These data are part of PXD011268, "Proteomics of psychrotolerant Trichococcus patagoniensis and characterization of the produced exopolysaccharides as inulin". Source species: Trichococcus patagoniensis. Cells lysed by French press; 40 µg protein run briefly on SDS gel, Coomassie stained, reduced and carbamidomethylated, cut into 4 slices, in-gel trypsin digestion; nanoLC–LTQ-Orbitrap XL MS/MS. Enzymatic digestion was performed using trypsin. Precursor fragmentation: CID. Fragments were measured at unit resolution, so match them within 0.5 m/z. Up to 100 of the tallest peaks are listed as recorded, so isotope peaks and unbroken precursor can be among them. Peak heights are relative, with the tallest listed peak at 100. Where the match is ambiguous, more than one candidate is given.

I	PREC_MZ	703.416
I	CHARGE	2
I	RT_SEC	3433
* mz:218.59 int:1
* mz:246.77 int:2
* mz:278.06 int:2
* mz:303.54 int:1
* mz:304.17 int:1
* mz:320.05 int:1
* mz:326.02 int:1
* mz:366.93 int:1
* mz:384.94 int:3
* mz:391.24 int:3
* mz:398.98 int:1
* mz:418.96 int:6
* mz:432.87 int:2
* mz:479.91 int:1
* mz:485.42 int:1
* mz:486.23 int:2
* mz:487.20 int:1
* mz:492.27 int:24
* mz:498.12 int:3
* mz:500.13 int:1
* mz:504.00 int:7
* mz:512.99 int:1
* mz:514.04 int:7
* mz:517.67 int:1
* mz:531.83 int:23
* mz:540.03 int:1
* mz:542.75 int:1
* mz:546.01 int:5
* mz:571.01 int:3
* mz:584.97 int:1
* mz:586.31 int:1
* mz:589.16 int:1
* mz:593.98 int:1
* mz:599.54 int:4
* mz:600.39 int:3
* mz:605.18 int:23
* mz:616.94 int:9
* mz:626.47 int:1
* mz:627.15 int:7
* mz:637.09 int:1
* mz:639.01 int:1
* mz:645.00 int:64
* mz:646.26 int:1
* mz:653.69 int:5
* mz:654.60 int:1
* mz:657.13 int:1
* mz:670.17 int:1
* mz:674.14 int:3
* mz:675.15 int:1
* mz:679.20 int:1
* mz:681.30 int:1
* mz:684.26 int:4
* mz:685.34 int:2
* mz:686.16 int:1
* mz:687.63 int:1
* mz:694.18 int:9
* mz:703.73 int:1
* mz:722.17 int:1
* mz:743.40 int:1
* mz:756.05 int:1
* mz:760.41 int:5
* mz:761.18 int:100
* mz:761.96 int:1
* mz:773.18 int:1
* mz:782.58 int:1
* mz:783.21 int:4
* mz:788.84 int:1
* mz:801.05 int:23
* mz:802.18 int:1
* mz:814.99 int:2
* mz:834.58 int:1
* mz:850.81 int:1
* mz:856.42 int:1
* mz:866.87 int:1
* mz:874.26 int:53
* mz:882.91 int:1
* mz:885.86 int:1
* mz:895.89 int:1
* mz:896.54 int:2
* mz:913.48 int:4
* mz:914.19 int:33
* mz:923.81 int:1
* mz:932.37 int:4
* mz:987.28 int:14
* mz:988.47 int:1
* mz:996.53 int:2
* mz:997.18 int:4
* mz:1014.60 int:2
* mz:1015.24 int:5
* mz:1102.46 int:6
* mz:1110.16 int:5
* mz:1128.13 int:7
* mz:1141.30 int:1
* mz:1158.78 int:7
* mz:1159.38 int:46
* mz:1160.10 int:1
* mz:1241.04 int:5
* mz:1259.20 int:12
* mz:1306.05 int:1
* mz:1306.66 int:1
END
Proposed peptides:
1. VFGDLIGVLTLMK: high
Modifications: none
Bond coverage: 9 of 12
From protein: Argininosuccinate lyase (argH, A0A2T5IPF2)
Residues: 299-311
Protein's organism: Trichococcus patagoniensis
Precursor neutral mass: 1404.817 Da
Order taken from the database: G7-V8, L11-K13
Peak assignments:
492.27  y4
605.18  y5
761.18  y7
874.26  y8
987.28  y9
1102.46  y10
1159.38  y11
653.69  y12 2+
246.77  b2
418.96  b4
531.83  b5
645.00  b6
801.05  b8
914.19  b9
1015.24  b10
514.04  b5-H2O
627.15  b6-H2O
684.26  b7-H2O
783.21  b8-H2O
997.18  b10-H2O
504.00  a5
674.14  a7
694.18  precursor-H2O 2+
685.34  b7-H2O isotope
802.18  b8 isotope
988.47  y9 isotope